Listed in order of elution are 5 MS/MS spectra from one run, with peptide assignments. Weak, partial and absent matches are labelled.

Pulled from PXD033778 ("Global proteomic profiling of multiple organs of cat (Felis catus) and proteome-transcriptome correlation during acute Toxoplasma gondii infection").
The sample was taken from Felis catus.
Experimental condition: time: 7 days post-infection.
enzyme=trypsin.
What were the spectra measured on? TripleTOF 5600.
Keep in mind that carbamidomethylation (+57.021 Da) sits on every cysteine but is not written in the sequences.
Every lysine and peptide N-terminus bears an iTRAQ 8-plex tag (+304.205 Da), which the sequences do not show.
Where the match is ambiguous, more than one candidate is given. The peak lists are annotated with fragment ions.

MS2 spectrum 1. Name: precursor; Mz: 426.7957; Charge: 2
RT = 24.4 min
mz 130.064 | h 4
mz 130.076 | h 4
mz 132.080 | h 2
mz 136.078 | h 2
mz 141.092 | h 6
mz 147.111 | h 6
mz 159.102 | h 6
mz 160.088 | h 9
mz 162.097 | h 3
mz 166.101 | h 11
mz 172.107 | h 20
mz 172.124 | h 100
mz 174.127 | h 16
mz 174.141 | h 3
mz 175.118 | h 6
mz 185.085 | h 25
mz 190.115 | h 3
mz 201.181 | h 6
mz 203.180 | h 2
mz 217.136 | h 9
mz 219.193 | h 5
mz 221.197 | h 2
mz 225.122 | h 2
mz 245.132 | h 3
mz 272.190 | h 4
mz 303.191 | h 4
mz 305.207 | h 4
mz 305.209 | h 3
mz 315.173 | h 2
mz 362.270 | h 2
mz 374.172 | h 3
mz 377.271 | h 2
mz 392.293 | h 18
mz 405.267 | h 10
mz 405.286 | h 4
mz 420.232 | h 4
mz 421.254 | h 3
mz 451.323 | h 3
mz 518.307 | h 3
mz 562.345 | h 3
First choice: unidentified

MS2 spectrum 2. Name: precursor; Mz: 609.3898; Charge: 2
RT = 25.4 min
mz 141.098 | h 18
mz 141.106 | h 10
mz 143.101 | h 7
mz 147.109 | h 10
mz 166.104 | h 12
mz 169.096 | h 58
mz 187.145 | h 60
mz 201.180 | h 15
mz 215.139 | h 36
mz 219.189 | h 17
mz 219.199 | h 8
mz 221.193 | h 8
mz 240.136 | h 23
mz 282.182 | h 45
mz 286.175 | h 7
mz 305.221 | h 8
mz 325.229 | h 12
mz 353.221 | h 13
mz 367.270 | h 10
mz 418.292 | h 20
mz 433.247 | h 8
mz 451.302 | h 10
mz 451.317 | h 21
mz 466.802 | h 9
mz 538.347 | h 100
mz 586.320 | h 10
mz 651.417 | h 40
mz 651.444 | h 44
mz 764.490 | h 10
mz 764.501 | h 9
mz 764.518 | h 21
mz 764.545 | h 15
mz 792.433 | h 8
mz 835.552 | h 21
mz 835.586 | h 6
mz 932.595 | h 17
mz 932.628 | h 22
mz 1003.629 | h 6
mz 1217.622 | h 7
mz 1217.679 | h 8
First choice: unknown

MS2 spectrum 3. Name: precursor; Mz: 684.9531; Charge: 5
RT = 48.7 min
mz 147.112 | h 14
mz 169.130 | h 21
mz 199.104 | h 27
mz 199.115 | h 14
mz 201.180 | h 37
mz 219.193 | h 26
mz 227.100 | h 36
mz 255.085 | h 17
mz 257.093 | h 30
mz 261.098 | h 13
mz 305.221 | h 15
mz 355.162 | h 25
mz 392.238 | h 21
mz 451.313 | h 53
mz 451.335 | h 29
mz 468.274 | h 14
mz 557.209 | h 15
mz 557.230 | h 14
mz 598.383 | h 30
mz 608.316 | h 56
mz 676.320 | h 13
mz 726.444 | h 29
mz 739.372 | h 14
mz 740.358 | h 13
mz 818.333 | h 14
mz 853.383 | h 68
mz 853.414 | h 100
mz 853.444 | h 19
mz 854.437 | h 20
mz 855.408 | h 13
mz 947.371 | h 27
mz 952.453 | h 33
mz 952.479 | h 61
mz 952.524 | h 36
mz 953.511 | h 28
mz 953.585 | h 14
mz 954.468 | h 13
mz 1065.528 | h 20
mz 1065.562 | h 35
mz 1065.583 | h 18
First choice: unidentified

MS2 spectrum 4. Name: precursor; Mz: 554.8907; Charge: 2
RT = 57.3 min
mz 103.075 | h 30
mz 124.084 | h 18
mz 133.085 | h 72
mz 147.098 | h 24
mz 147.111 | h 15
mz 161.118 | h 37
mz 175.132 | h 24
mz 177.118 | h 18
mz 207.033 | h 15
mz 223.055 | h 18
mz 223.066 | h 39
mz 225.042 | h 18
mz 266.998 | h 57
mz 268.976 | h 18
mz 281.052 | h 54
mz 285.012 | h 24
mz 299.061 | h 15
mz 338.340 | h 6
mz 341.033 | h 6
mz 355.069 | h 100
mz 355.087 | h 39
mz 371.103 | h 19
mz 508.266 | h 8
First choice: no reliable match

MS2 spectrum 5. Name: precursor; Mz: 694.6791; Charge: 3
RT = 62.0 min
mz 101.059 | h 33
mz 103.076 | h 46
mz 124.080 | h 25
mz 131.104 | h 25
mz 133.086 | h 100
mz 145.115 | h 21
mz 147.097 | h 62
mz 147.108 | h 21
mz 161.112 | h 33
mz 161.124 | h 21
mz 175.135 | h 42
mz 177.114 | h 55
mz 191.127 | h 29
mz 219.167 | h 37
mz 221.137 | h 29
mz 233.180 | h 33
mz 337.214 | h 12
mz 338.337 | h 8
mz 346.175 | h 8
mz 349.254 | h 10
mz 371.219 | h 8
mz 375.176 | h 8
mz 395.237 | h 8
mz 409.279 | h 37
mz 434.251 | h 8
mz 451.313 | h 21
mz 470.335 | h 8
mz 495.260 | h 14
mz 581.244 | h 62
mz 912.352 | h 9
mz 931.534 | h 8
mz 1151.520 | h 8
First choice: not identified